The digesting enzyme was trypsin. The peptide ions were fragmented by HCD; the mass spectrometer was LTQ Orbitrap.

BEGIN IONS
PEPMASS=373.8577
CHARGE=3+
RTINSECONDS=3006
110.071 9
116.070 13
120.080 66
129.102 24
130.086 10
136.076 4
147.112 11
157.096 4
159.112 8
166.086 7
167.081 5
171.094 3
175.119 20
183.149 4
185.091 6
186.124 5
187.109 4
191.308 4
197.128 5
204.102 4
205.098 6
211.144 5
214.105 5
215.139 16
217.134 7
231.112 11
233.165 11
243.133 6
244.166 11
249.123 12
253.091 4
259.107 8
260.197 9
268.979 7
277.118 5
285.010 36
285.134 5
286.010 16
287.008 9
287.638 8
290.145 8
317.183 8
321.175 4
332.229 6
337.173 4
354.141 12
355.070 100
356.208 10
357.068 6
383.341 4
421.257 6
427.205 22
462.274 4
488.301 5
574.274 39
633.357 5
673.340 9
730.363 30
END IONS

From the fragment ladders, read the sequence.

The 3+ precursor at m/z 373.8577 corresponds to a neutral mass of 1118.551 Da.

y-ion series, C-terminus onward, starting at 19.018 (water plus a proton):
y1 175.119: +156.101 = R
y2 290.145: +115.026 = D
y3 427.205: +137.060 = H
y4 574.274: +147.069 = F
y5 673.340: +99.066 = V
y6 730.363: +57.023 = G
From: last y ion; to: whole peptide (MH+); difference: 389.20 = a gap (residues unknown)

So far the sequence reads [gap 389.20]GVFHDR, with masses in place of the unread parts.

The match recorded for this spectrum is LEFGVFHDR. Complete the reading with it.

Gap 389.20 -> LEF (389.195)
Total: 1118.551 Da calculated, 1118.551 Da from the precursor.

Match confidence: very strong
Interpreted peaks: 120.080 = Imm-F, 574.274 = y4, 730.363 = y6, 427.205 = y3, 175.119 = y1, 215.139 = a2, 673.340 = y5, 110.071 = Imm-H, 290.145 = y2, 287.638 = y4++, 243.133 = b2, 205.098 = y3-H2O++, 214.105 = y3++, 337.173 = y5++